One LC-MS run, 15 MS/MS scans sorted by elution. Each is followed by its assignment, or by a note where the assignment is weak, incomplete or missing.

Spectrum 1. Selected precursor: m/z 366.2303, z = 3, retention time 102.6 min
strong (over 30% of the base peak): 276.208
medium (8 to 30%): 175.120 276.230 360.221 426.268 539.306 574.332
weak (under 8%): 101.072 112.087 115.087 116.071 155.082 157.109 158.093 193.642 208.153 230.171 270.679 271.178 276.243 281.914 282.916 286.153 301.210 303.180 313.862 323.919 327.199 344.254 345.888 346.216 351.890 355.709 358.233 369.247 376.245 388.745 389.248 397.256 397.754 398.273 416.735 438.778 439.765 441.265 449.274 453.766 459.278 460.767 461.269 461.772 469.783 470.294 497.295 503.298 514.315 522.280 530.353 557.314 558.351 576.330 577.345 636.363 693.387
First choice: (tmt)-RGPPRQR at M+1
Confidence: secure
Monoisotopic mass: 1094.6624 Da
Matched intensity: 31%
Labelled peaks: 360.22 -> prec-NH3+++; 175.12 -> y1; 426.27 -> b2-NH3; 539.31 -> y4-NH3; 459.28 -> y3; 112.09 -> imm. R-NH3; 230.17 -> whole tag; 158.09 -> y1-NH3; 693.39 -> y6-NH3; 355.71 -> y6++; 193.64 -> b1++; 636.36 -> y5-NH3; 157.11 -> y1-H2O; 397.75 -> b5++ iso1; 303.18 -> y2; 327.20 -> y5++; 270.68 -> b3++; 389.25 -> b5-NH3++ iso1; 286.15 -> y2-NH3; 388.75 -> b5-NH3++; 397.26 -> b5++; 101.07 -> imm. Q

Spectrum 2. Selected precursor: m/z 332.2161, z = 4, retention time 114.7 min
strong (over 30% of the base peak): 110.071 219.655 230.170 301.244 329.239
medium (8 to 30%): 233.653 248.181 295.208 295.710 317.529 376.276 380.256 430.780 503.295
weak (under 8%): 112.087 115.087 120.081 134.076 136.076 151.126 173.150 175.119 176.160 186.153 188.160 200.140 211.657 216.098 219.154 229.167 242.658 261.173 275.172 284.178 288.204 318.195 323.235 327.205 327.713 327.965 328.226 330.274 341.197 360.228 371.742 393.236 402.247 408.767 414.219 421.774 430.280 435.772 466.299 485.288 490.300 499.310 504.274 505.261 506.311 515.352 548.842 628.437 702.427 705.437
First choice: (tmt)-VHTNLRK(tmt)
Confidence: probable
Monoisotopic mass: 1324.8345 Da
Precursor error: +0.6 ppm
Matched intensity: 66%
Labelled peaks: 230.17 -> whole tag; 110.07 -> imm. H; 329.24 -> b1; 301.24 -> a1; 430.78 -> y5++; 376.28 -> y1; 380.26 -> y4++; 317.53 -> b6+++; 233.65 -> b2++; 466.30 -> b2; 515.35 -> y2-NH3; 327.71 -> prec-H2O++++; 499.31 -> y6++; 216.10 -> int(TN); 323.24 -> y3++; 112.09 -> imm. R-NH3; 628.44 -> y3-NH3; 490.30 -> y6-H2O++; 421.77 -> y5-H2O++; 371.74 -> y4-NH3++; 327.97 -> prec-H2O++++ iso1; 275.17 -> b3-H2O++; 284.18 -> b3++; 341.20 -> b4++

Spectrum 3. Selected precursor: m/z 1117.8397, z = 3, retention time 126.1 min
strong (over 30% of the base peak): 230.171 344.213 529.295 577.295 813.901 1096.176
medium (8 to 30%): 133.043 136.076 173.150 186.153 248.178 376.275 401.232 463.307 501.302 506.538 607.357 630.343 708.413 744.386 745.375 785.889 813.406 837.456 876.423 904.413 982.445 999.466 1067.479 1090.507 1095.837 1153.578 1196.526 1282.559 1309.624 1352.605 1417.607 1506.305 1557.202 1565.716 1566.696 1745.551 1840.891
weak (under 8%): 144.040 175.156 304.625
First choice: (tmt)-NGQTNC(cam)YQ(deam)SYSTM(ox)SITDC(cam)RETGSSK(tmt) at M+1
Confidence: favoured
Competing matches: (tmt)-NGQTNC(cam)YQSYSTM(ox)SITDC(cam)RETGSSK(tmt) at M+2 (outside chance)
Labelled peaks, assuming the first: 230.17 -> whole tag; 577.30 -> y8++; 529.30 -> b3; 1096.18 -> prec-CH4SO+++; 344.21 -> b1; 136.08 -> imm. Y; 904.41 -> b6; 401.23 -> b2; 876.42 -> a6; 607.36 -> y4; 376.28 -> y1; 744.39 -> b5; 630.34 -> b4; 463.31 -> y2; 708.41 -> y5; 501.30 -> a3; 1067.48 -> b7; 1153.58 -> y8; 1352.61 -> y10-NH3; 837.46 -> y6; 1840.89 -> y15-CH4SO; 1196.53 -> b8; 133.04 -> imm. C(cam)

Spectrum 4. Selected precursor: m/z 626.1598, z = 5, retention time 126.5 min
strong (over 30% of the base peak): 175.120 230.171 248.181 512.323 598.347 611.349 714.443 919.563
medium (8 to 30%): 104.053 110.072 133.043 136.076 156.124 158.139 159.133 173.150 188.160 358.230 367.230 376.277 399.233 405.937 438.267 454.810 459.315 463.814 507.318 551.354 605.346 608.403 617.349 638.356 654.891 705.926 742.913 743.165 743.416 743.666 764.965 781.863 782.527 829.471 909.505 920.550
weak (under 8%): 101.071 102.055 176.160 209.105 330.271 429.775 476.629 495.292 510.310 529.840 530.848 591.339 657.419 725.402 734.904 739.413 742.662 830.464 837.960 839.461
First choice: (tmt)-HALK(tmt)N(deam)GDIC(cam)ETPDK(tmt)PK(tmt)GTAR at M+1
Confidence: probable
Monoisotopic mass: 3124.7474 Da
Matched intensity: 47%
Labelled peaks: 230.17 -> whole tag; 598.35 -> b7++; 512.32 -> b5++; 175.12 -> y1; 714.44 -> y9++; 405.94 -> y7+++; 608.40 -> y7++; 133.04 -> imm. C(cam); 367.23 -> b1; 110.07 -> imm. H; 438.27 -> b2; 654.89 -> b8++; 551.35 -> b3; 454.81 -> b4++; 399.23 -> b7+++; 705.93 -> y9-NH3++; 909.51 -> y12++; 764.97 -> y10++; 734.90 -> b9++; 429.78 -> y6++; 476.63 -> y9+++; 510.31 -> y10+++; 657.42 -> int(ALK(tmt)N(deam)); 102.06 -> imm. E

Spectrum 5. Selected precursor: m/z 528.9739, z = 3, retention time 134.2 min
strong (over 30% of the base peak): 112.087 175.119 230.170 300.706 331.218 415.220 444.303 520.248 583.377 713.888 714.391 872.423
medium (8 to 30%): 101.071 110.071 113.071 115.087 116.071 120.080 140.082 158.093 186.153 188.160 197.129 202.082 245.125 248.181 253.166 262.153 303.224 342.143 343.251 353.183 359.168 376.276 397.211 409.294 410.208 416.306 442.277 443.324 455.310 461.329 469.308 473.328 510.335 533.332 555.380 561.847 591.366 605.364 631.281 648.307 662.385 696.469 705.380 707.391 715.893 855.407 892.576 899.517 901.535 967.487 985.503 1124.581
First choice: (tmt)-TIRLE(-h2o)LQGSNSR
Confidence: probable
Monoisotopic mass: 1583.8946 Da
Precursor error: +3.3 ppm
Matched intensity: 58%
Labelled peaks: 230.17 -> whole tag; 872.42 -> y8; 300.71 -> b3++; 583.38 -> b3-NH3; 175.12 -> y1; 520.25 -> y5; 331.22 -> b1; 444.30 -> b2; 112.09 -> imm. R-NH3; 158.09 -> y1-NH3; 101.07 -> imm. Q; 648.31 -> y6; 245.13 -> y2-NH3; 631.28 -> y6-NH3; 985.50 -> y9; 1124.58 -> y10-NH3; 605.36 -> b9++; 696.47 -> b4-NH3; 662.39 -> b10++; 469.31 -> b6++; 416.31 -> a2; 561.85 -> b8++; 262.15 -> y2; 353.18 -> int(E(-h2o)LQ); 533.33 -> b7++; 303.22 -> a1; 359.17 -> y3-NH3; 202.08 -> int(SN)

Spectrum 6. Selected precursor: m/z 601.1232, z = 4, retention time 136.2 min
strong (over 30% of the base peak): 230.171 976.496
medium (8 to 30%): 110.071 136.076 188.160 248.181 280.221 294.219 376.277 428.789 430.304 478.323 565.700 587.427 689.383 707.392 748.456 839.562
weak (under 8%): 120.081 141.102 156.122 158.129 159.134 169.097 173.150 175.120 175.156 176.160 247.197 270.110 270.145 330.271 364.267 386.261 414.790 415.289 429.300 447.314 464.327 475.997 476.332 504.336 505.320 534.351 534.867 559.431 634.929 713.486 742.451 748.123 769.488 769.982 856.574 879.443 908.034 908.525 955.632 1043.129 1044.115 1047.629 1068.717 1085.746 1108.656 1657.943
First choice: (tmt)-K(tmt)PATVLK(tmt)PGDW(ox)EK(tmt)
Confidence: probable
Monoisotopic mass: 2400.4552 Da
Precursor error: +3.5 ppm
Matched intensity: 54%
Labelled peaks: 230.17 -> whole tag; 976.50 -> y6; 376.28 -> y1; 689.38 -> y3-H2O; 587.43 -> b1; 478.32 -> b5++; 707.39 -> y3; 294.22 -> b1++; 565.70 -> b10+++; 839.56 -> int(PATVLK(tmt)); 428.79 -> b4++; 534.87 -> b6++; 505.32 -> y2; 559.43 -> a1; 908.03 -> y12++; 1068.72 -> b6; 270.11 -> int(PGD); 270.15 -> int(PAT); 879.44 -> y5; 476.33 -> b7+++ iso1; 476.00 -> b7+++; 856.57 -> b4; 955.63 -> b5; 713.49 -> b7++

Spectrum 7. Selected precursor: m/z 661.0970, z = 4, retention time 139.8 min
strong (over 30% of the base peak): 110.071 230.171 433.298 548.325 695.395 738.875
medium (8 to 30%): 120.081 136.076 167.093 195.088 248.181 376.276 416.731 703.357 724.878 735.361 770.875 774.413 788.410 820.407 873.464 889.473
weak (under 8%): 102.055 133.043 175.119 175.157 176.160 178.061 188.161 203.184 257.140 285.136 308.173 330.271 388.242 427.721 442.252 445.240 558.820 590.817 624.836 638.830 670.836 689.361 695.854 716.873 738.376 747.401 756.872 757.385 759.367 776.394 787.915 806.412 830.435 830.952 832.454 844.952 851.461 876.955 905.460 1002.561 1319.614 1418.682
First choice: (tmt)-M(ox)ESTEK(tmt)C(cam)EAVIGHFN(deam)GK(tmt)
Confidence: secure
Monoisotopic mass: 2640.3496 Da
Precursor error: +3.5 ppm
Matched intensity: 66%
Labelled peaks: 110.07 -> imm. H; 695.40 -> y4; 548.33 -> y3; 230.17 -> whole tag; 433.30 -> y2; 770.88 -> b9++; 167.09 -> int(GH-CO); 120.08 -> imm. F; 195.09 -> int(GH); 889.47 -> y6; 416.73 -> y5++; 376.28 -> y1; 735.36 -> b8++; 820.41 -> b10++; 832.45 -> y5; 257.14 -> int(HF-CO); 133.04 -> imm. C(cam); 102.06 -> imm. E; 1002.56 -> y7; 285.14 -> int(HF); 590.82 -> b6++; 445.24 -> y6++; 670.84 -> b7++; 876.96 -> b11++; 308.17 -> int(IGH); 442.25 -> b2-CH4SO; 905.46 -> b12++

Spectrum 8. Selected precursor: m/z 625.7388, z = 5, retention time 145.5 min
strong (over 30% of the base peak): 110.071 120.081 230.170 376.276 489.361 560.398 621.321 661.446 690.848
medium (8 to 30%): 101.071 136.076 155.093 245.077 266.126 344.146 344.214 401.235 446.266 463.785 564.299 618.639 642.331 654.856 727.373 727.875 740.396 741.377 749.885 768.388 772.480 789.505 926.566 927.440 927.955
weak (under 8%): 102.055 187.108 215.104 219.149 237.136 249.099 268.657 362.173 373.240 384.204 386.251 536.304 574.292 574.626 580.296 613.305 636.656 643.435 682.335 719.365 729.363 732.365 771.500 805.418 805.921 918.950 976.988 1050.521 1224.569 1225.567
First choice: NGYGFINRNDTK(tmt)EDVFVHQTAIK(tmt)
Confidence: secure
Monoisotopic mass: 3123.6507 Da
Precursor error: +2.2 ppm
Matched intensity: 62%
Labelled peaks: 110.07 -> imm. H; 120.08 -> imm. F; 376.28 -> y1; 661.45 -> y4; 560.40 -> y3; 489.36 -> y2; 230.17 -> whole tag; 136.08 -> imm. Y; 789.51 -> y5; 101.07 -> imm. Q; 266.13 -> int(HQ); 344.15 -> int(EDV); 618.64 -> b14+++; 772.48 -> y5-NH3; 926.57 -> y6; 463.79 -> y6++; 245.08 -> int(ED); 805.92 -> b12++ iso1; 237.14 -> int(VH); 805.42 -> b12++; 384.20 -> int(FVH); 187.11 -> int(DV-CO); 215.10 -> int(DV); 102.06 -> imm. E; 386.25 -> y5-H2O++; 362.17 -> int(DVF); 1050.52 -> b16++; 976.99 -> b15++; 771.50 -> y5-H2O; 580.30 -> b13+++; 643.44 -> y4-H2O

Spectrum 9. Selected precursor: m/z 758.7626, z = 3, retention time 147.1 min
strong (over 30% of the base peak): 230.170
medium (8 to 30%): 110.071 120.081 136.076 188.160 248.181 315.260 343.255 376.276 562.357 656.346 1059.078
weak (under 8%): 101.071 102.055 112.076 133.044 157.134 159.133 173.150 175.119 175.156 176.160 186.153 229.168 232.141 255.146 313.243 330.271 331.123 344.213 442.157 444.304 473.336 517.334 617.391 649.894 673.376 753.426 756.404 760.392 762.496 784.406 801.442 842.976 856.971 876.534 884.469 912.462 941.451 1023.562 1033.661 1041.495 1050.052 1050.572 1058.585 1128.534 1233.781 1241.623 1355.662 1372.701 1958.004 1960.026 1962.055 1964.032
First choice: (tmt)-ITDD(-h2o)QQESLNK(tmt)WK(tmt)
Confidence: uncertain
Competing matches: (tmt)-ITD(-h2o)DQQESLNK(tmt)WK(tmt) (uncertain)
Labelled peaks, assuming the first: 230.17 -> whole tag; 376.28 -> y1; 343.26 -> b1; 562.36 -> y2; 315.26 -> a1; 656.35 -> b4; 784.41 -> b5; 1041.50 -> b7; 101.07 -> imm. Q; 912.46 -> b6; 1033.66 -> y4; 884.47 -> a6; 444.30 -> b2; 1128.53 -> b8; 102.06 -> imm. E; 1355.66 -> b10; 1233.78 -> y6; 617.39 -> y6++; 442.16 -> int(TDD(-h2o)Q); 1241.62 -> b9; 856.97 -> b11++; 517.33 -> y4++

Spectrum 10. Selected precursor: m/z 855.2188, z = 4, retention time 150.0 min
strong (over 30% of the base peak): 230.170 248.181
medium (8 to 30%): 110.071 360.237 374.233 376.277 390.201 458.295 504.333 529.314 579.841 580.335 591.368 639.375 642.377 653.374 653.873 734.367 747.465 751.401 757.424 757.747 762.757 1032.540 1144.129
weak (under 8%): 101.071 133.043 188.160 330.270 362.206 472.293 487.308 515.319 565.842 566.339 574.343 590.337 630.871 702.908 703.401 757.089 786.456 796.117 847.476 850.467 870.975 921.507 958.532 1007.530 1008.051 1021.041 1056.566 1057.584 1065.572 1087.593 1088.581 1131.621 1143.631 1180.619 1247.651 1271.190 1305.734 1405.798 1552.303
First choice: (tmt)-C(cam)K(tmt)PVNTFVHESLADVQAVC(cam)SQK(tmt)NV
Confidence: uncertain
Labelled peaks: 230.17 -> whole tag; 579.84 -> b6++; 110.07 -> imm. H; 653.87 -> b7++ iso1; 390.20 -> b1; 747.47 -> b2; 374.23 -> b2++; 529.31 -> b5++; 653.37 -> b7++; 133.04 -> imm. C(cam); 362.21 -> a1; 472.29 -> b4++; 702.91 -> b8++; 1305.73 -> b7; 101.07 -> imm. Q

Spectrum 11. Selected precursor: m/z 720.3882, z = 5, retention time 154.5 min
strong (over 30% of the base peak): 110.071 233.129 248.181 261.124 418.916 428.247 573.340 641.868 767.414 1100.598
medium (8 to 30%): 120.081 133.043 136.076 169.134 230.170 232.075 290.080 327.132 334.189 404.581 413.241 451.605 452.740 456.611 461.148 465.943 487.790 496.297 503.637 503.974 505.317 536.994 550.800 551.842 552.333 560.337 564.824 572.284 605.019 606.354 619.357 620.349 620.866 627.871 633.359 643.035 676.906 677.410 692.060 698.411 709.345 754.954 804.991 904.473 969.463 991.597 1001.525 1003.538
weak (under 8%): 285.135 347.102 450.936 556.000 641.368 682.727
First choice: not identified

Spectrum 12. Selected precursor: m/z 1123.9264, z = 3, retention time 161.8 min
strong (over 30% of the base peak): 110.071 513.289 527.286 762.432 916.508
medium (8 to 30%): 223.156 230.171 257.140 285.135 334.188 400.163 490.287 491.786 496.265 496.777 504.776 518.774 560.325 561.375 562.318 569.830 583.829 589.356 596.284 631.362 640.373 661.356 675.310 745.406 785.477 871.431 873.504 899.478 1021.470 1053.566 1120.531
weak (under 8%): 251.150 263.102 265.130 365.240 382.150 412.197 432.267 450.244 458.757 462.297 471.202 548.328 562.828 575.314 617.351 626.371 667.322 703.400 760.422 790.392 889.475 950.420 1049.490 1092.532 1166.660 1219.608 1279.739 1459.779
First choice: (tmt)-QLTMMVAFTTITN(deam)QGLPVMPTFWRVTR
Confidence: outside chance
Competing matches: (tmt)-QLTMMVAFTTITNQ(deam)GLPVMPTFWRVTR (outside chance); (tmt)-QLTMMVAFTTITNQGLPVMPTFWRVTR at M+1 (outside chance)
Labelled peaks, assuming the first: 230.17 -> whole tag; 703.40 -> b4

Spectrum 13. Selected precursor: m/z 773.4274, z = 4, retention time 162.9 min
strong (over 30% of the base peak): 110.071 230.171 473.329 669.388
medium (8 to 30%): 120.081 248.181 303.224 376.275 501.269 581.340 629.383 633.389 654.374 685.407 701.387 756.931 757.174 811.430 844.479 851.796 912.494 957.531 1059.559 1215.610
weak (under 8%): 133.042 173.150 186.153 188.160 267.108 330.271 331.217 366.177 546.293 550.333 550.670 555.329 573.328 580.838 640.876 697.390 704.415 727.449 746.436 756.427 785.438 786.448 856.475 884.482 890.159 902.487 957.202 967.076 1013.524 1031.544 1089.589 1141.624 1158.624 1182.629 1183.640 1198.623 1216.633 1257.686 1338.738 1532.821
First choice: (tmt)-TM(ox)IISPERLDPFADGGK(tmt)TPDPK(tmt) at M+2
Confidence: favoured
Labelled peaks: 473.33 -> y2; 230.17 -> whole tag; 120.08 -> imm. F; 844.48 -> y12++; 376.28 -> y1; 629.38 -> y8++; 685.41 -> y4; 756.93 -> prec-CH4SO++++; 303.22 -> a1; 701.39 -> b10++; 727.45 -> b5-CH4SO; 786.45 -> y5; 331.22 -> b1; 573.33 -> b3-H2O; 704.42 -> b4

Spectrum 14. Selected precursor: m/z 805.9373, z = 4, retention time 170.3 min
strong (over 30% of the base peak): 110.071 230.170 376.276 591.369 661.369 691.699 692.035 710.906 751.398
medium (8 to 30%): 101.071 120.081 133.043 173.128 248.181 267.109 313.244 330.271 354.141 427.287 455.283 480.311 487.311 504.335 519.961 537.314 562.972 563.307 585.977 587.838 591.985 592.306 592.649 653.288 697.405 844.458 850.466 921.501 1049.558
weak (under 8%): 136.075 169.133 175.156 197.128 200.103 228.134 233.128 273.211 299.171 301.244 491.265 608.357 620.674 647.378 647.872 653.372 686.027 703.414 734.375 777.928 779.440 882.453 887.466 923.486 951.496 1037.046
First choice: (tmt)-C(cam)K(tmt)P(ox)VNTFVHESLADVQAVC(cam)SQK(tmt)
Confidence: favoured
Labelled peaks: 230.17 -> whole tag; 110.07 -> imm. H; 751.40 -> y4; 591.37 -> y3; 692.04 -> b14+++ iso1; 376.28 -> y1; 710.91 -> b8++; 691.70 -> b14+++; 661.37 -> b7++; 850.47 -> y5; 120.08 -> imm. F; 591.99 -> b11+++; 504.34 -> y2; 921.50 -> y6; 563.31 -> b10+++ iso1; 101.07 -> imm. Q; 133.04 -> imm. C(cam); 587.84 -> b6++; 519.96 -> b9+++; 562.97 -> b10+++; 267.11 -> int(HE); 1049.56 -> y7; 537.31 -> b5++; 487.31 -> y2-NH3; 354.14 -> int(HES); 200.10 -> int(QA); 228.13 -> int(VQ); 1037.05 -> b14++; 779.44 -> b9++; 887.47 -> b11++; 734.38 -> y4-NH3; 299.17 -> int(VQA)

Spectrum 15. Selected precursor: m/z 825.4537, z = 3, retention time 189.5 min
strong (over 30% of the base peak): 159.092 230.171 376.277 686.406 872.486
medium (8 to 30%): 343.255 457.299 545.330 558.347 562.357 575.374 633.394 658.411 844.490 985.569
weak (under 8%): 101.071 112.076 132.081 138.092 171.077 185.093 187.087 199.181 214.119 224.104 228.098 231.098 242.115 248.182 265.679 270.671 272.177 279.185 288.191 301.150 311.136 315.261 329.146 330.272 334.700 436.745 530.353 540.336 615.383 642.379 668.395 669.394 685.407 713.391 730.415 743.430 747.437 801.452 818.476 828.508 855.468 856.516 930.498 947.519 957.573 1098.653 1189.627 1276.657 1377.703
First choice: (tmt)-INTQWLLT(-h2o)SGTTEANAWK(tmt)
Confidence: outside chance
Competing matches: (tmt)-INTQWLLTSGT(-h2o)TEANAWK(tmt) (outside chance); (tmt)-INTQWLLTSGTT(-h2o)EANAWK(tmt) (outside chance); (tmt)-INTQWLLTS(-h2o)GTTEANAWK(tmt) (outside chance)
Labelled peaks, assuming the first: 159.09 -> imm. W; 686.41 -> b4; 230.17 -> whole tag; 872.49 -> b5; 376.28 -> y1; 562.36 -> y2; 558.35 -> b3; 985.57 -> b6; 457.30 -> b2; 658.41 -> a4; 633.39 -> y3; 844.49 -> a5; 343.26 -> b1; 545.33 -> y2-NH3; 530.35 -> a3; 747.44 -> y4; 818.48 -> y5; 315.26 -> a1; 668.40 -> b4-H2O; 801.45 -> y5-NH3; 1098.65 -> b7; 101.07 -> imm. Q; 171.08 -> int(T(-h2o)S); 228.10 -> int(T(-h2o)SG); 615.38 -> y3-H2O; 730.42 -> y4-NH3; 957.57 -> a6; 540.34 -> b3-H2O; 947.52 -> y6; 231.10 -> int(TE); 930.50 -> y6-NH3; 329.15 -> int(T(-h2o)SGT)

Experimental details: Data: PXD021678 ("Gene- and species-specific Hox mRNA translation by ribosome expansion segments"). The sample was prepared from Mus musculus. Protease for the digest: trypsin. Acquisition: HCD on LTQ Orbitrap Elite.